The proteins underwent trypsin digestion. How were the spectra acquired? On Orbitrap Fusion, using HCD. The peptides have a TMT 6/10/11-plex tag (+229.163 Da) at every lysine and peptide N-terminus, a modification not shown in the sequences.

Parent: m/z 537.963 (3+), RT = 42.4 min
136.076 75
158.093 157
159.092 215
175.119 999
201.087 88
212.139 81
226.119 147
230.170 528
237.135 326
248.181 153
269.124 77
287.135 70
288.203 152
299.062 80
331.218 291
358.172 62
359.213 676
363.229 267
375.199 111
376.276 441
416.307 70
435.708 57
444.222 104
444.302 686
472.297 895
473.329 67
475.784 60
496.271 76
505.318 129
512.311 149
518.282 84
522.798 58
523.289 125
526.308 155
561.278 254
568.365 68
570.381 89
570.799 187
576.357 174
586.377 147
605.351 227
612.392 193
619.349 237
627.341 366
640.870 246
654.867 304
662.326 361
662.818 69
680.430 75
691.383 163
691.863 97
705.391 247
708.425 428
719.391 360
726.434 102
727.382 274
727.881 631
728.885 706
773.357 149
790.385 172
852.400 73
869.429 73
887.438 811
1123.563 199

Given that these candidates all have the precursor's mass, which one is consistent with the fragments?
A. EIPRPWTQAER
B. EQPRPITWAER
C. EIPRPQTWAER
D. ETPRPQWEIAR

Option C. Count the b and y ions that match: 13 for A, 11 for B, 17 for C and 4 for D.

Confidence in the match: 0.99
Fragment assignments: y1-NH3 (158.093), Imm-W (159.092), y1 (175.119), int. AE (201.087), int. PQ (226.119), intact tag (230.170), y2-NH3 (287.135), a1 (331.218), y3-NH3 (358.172), b1 (359.213), b4 2+ (363.229), y3 (375.199), y7-NH3 2+ (435.708), y7 2+ (444.222), a2 (444.302), b2 (472.297), b6 2+ (475.784), b7 2+ (526.308), y4 (561.278), y9 2+ (570.799), b8 2+ (619.349), y10 2+ (627.341), b9 2+ (654.867), y5 (662.326), b4-NH3 (708.425), b10 2+ (719.391), y6-NH3 (773.357), y6 (790.385), y7-H2O (869.429), y7 (887.438), y9-NH3 (1123.563)